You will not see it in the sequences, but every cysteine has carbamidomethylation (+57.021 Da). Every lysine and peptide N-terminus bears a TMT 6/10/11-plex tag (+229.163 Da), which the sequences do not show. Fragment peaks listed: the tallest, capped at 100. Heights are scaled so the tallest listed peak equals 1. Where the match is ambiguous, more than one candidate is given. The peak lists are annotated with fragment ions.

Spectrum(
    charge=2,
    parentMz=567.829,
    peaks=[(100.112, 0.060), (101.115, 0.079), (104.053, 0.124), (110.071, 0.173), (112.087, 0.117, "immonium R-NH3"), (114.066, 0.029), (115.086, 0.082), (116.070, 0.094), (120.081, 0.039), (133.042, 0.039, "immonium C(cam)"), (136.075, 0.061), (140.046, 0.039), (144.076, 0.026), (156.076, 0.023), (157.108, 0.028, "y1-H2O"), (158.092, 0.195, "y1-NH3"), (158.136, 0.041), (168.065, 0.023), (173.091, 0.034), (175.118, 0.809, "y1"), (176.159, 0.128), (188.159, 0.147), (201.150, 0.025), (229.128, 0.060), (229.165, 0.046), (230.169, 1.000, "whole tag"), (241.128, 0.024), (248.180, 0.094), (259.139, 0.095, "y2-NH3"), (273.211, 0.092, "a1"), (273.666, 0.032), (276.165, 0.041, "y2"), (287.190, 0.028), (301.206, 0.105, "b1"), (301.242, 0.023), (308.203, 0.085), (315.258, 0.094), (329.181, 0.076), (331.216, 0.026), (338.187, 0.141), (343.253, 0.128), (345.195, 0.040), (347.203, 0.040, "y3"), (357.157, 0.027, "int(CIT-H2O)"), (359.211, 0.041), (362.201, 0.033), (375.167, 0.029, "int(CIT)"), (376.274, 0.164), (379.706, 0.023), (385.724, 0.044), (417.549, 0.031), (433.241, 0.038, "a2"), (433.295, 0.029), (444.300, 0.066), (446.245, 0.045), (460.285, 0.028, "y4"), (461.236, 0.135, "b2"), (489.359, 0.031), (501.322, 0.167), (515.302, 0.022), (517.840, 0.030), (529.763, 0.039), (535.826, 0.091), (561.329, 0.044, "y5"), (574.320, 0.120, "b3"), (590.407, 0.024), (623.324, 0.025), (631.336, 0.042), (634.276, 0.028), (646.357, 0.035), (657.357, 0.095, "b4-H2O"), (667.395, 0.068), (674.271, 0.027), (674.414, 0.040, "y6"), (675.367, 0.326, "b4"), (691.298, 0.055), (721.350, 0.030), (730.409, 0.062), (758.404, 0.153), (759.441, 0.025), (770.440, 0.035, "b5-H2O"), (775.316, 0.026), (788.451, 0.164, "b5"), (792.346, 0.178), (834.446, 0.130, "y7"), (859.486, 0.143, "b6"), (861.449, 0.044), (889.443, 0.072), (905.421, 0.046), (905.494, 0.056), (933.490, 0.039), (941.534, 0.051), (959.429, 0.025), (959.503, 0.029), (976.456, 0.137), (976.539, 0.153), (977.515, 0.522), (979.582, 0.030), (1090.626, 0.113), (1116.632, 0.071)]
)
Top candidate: ACITIATR, 99%
PTMs: only the fixed ones; Calculated monoisotopic mass: 1133.6430 Da; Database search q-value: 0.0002; Protein's organism: Nematostella vectensis; Observed mass: 1133.643 Da; Stretches of unproven order: none

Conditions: The sample is from Nematostella vectensis. Mesoglea decellularized with N-lauryl-sarcosinate and water washes; proteins solubilized in 1 M DTT at 90 °C, TCA precipitated, SP3 trypsin digestion, TMT10plex labelling pooled as TMT9plex, offline high pH RP fractionation, LC-MS/MS on Q Exactive. Recorded for this sample: material: decellularized mesoglea (extracellular matrix). Digestion was done with trypsin. Analysis was carried out on Q Exactive.